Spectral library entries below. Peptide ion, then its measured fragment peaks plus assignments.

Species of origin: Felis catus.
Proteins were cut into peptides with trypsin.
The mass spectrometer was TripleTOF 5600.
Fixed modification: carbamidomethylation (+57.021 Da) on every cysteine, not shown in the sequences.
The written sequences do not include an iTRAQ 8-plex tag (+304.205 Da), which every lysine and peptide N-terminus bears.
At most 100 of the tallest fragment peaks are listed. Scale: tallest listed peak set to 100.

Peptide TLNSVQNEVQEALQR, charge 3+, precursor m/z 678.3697
101.071, Intensität 9 [Q immonium]
110.071, Intensität 9
129.067, Intensität 9
136.077, Intensität 30
139.086, Intensität 14
141.097, Intensität 12
143.109, Intensität 17
145.102, Intensität 23
149.116, Intensität 11
158.093, Intensität 17 [y1-NH3]
159.093, Intensität 23
159.111, Intensität 12
175.119, Intensität 78 [y1]
183.148, Intensität 14
184.072, Intensität 9
186.088, Intensität 12
201.182, Intensität 30
203.183, Intensität 14
205.190, Intensität 15
211.145, Intensität 20
219.193, Intensität 23
223.200, Intensität 10
226.078, Intensität 16
228.131, Intensität 12
231.113, Intensität 12
242.148, Intensität 13
243.108, Intensität 13
244.091, Intensität 9
258.107, Intensität 9
259.094, Intensität 12
286.150, Intensität 12 [y2-NH3]
298.176, Intensität 11
303.178, Intensität 10 [y2]
305.209, Intensität 20
357.178, Intensität 12 [internal-EVQ]
376.247, Intensität 24
388.244, Intensität 35
406.260, Intensität 31 [b1]
416.259, Intensität 12 [y3]
418.291, Intensität 10
419.250, Intensität 47
420.235, Intensität 12
434.246, Intensität 10
451.314, Intensität 15
487.302, Intensität 29 [y4]
490.323, Intensität 17
491.348, Intensität 9 [a2]
518.320, Intensität 44
519.333, Intensität 36
519.358, Intensität 11
551.275, Intensität 16
561.354, Intensität 9
589.351, Intensität 100
611.426, Intensität 18
616.337, Intensität 26 [y5]
616.370, Intensität 12 [b3-NH3]
633.354, Intensität 16
633.388, Intensität 50 [b3]
676.422, Intensität 9
680.307, Intensität 10
680.334, Intensität 10
698.449, Intensität 26
702.373, Intensität 13
702.401, Intensität 34
702.411, Intensität 11 [b4-H2O]
702.441, Intensität 50
702.470, Intensität 16
720.412, Intensität 52 [b4]
720.438, Intensität 9
721.430, Intensität 10
727.383, Intensität 15 [y6-NH3]
744.394, Intensität 62 [y6]
744.428, Intensität 14
787.432, Intensität 10
801.482, Intensität 15 [b5-H2O]
805.445, Intensität 15
819.466, Intensität 9
819.492, Intensität 22 [b5]
820.480, Intensität 9
827.487, Intensität 14
843.445, Intensität 28
843.475, Intensität 37 [y7]
849.503, Intensität 10
920.474, Intensität 11
921.448, Intensität 10
947.535, Intensität 12 [b6]
1012.556, Intensität 22
1012.584, Intensität 31
1051.506, Intensität 27
1051.526, Intensität 12
1051.550, Intensität 15
1083.579, Intensität 9
1086.520, Intensität 15
1086.558, Intensität 27 [y9]
1190.618, Intensität 9
1190.640, Intensität 11 [b8]
1197.572, Intensität 12 [y10-NH3]
1213.643, Intensität 9
1214.605, Intensität 9 [y10]
1355.708, Intensität 53
Probability correct: 99%

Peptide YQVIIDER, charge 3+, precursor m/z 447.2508
101.072, Intensität 7 [Q immonium]
112.086, Intensität 6 [R-NH3 immonium]
129.065, Intensität 3
130.099, Intensität 3
136.077, Intensität 49 [Y immonium]
139.086, Intensität 5
141.094, Intensität 7
143.101, Intensität 8
143.111, Intensität 3
145.100, Intensität 8
145.110, Intensität 5
147.044, Intensität 2
147.064, Intensität 3
147.112, Intensität 5
149.116, Intensität 5
154.062, Intensität 4
157.098, Intensität 4
158.092, Intensität 15 [y1-NH3]
159.105, Intensität 3
162.095, Intensität 3
163.109, Intensität 3
175.119, Intensität 49 [y1]
181.099, Intensität 3
182.127, Intensität 3
183.114, Intensität 7
185.164, Intensität 6 [internal-VI-CO]
199.181, Intensität 6 [internal-II-CO]
201.184, Intensität 13
203.183, Intensität 4
205.192, Intensität 5
213.092, Intensität 3
213.161, Intensität 4 [internal-VI]
217.083, Intensität 5 [internal-DE-CO]
219.195, Intensität 6
221.193, Intensität 2
227.101, Intensität 5
227.177, Intensität 3 [internal-II]
229.118, Intensität 5 [internal-ID]
235.106, Intensität 3
244.138, Intensität 2
245.076, Intensität 7 [internal-DE]
249.161, Intensität 2
251.115, Intensität 3
259.136, Intensität 3
269.128, Intensität 10
276.163, Intensität 4
286.150, Intensität 6 [y2-H2O]
287.138, Intensität 12 [y2-NH3]
292.133, Intensität 3
304.162, Intensität 100 [y2]
304.226, Intensität 3
305.194, Intensität 3
305.210, Intensität 36
314.151, Intensität 2
330.138, Intensität 3
341.146, Intensität 2
343.017, Intensität 6
347.254, Intensität 3
358.153, Intensität 2
384.156, Intensität 2
389.249, Intensität 4
402.164, Intensität 7 [y3-NH3]
419.177, Intensität 6
419.192, Intensität 11 [y3]
420.235, Intensität 13
434.252, Intensität 27
440.277, Intensität 20 [a1]
443.194, Intensität 3
451.301, Intensität 3
451.325, Intensität 3
461.204, Intensität 3
467.276, Intensität 3
468.252, Intensität 7
468.274, Intensität 52 [b1]
469.292, Intensität 4
478.206, Intensität 5
485.292, Intensität 11
485.317, Intensität 3
515.250, Intensität 4 [y4-NH3]
532.271, Intensität 21 [y4]
533.320, Intensität 3
547.328, Intensität 7
549.280, Intensität 21
552.305, Intensität 5
568.342, Intensität 10 [a2]
596.309, Intensität 15
596.333, Intensität 36 [b2]
596.356, Intensität 6
623.346, Intensität 5
645.345, Intensität 20 [y5]
645.372, Intensität 11
648.359, Intensität 3
650.369, Intensität 3
680.296, Intensität 2
694.344, Intensität 3
694.374, Intensität 5
695.405, Intensität 6 [b3]
744.399, Intensität 4
744.428, Intensität 9 [y6]
855.435, Intensität 2
Probability correct: 99%